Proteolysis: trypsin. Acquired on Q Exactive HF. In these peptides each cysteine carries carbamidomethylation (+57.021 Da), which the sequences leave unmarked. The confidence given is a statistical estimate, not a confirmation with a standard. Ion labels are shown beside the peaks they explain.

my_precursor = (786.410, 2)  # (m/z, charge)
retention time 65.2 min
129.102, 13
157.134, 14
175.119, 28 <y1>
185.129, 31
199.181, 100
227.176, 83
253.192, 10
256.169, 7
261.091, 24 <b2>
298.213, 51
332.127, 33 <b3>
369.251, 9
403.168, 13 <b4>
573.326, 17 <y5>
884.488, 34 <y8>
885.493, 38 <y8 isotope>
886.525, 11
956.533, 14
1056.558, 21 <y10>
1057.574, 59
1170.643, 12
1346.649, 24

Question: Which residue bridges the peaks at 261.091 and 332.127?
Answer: The difference is 71.036, which corresponds to alanine (A), residue mass 71.037.

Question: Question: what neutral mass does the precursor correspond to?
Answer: 1570.805 Da, where the mass equals 2 times (m/z − 1.00728).

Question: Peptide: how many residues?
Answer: 15 residues in total.

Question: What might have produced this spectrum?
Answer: MEAAITAPVDGVIER
Confidence: 99%

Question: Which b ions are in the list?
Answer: b2, b3 and b4.

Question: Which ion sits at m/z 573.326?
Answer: The ion y5 gives the peak at m/z 573.326; it corresponds to the last 5 residues (GVIER), charge 1+.

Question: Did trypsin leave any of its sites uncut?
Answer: Count: 0.